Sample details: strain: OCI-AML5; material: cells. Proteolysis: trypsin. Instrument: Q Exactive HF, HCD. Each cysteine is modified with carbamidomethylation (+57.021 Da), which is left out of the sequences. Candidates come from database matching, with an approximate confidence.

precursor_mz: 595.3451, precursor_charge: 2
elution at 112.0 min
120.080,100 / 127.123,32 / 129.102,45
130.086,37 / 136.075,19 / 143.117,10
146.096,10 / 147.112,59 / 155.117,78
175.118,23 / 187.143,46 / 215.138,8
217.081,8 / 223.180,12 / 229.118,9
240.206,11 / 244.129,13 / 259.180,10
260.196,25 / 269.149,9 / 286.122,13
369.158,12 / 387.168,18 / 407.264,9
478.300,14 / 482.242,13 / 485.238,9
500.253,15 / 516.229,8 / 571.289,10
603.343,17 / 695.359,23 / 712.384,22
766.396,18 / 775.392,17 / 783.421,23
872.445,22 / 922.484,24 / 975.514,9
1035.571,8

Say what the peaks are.
147.112: y1 +K | 260.196: y2 +L | 407.264: y3 +F | 478.300: y4 +A | 922.484: y8 | 1035.571: y9 +I | 155.117: b1 +(+26)-K | 712.384: b6 | 783.421: b7 +A | 129.102: y1-H2O | 130.086: y1-NH3 | 695.359: b6-NH3 | 766.396: b7-NH3 | 127.123: a1 | 240.206: a2 | 217.081: internal-SE | 229.118: internal-LD | 120.080: imm. F

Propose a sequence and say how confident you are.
{"(+26)-KISELDAFLK": 0.90}

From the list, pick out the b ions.
b1, b6 and b7.

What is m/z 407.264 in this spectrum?
m/z 407.264 corresponds to y3, i.e. the last 3 residues (FLK), charge 1+.

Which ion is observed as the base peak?
Peak m/z 120.080 -> imm. F: the immonium ion of phenylalanine.